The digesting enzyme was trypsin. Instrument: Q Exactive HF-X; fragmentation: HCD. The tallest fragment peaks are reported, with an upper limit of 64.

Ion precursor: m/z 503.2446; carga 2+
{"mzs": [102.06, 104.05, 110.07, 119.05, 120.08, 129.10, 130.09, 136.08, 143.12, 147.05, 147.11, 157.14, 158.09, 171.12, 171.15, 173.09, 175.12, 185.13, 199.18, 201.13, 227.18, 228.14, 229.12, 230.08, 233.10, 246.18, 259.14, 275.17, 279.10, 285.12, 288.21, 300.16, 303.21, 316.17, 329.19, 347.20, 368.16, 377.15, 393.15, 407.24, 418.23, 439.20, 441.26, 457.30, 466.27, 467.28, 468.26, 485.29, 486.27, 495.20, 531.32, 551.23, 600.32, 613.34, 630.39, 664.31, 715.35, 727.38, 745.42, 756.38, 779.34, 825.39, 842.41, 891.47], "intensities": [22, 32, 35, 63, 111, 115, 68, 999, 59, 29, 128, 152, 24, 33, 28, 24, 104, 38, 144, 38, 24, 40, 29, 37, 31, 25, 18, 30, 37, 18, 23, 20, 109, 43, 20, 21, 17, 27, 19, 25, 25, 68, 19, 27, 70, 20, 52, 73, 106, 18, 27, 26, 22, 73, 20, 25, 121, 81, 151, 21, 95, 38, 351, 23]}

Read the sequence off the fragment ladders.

The precursor appears at m/z 503.2446 with charge 2+; its neutral mass is 1004.475 Da.

y ions: C-terminus first, starting mass water plus a proton (19.018):
y1 147.11: +128.09 = K
y2 246.18: +99.07 = V
y3 303.21: +57.03 = G
y4 466.27: +163.06 = Y
y5 613.34: +147.07 = F
y6 727.38: +114.04 = N
y7 842.41: +115.03 = perhaps D
Beyond the last y ion, up to the whole peptide (MH+): 163.07 = Y

Stepping through the b ions from the N-terminus, beginning from a proton (1.007):
b2 279.10: +278.09 = a gap, perhaps D + Y, or F + M, or M + M(+15.99)
b3 393.15: +114.05 = N

Putting the steps together: Y[115.03]NFYGVK. This is not a full sequence.

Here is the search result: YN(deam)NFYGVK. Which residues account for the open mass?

- N(deam): calculated 115.027, observed 115.03
Peptide mass: 1004.460 Da (calculated).

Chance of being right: 0.99
Peak identities: Imm-F 120.08, y1-H2O+ 129.10, y1-NH3+ 130.09, Imm-Y 136.08, y1+ 147.11, int N(deam)N 230.08, y2+ 246.18, b2+ 279.10, y3+ 303.21, int FYG 368.16, int N(deam)NF 377.15, b3+ 393.15, y4+ 466.27, y5+ 613.34, y6+ 727.38, y7-NH3+ 825.39, y7+ 842.41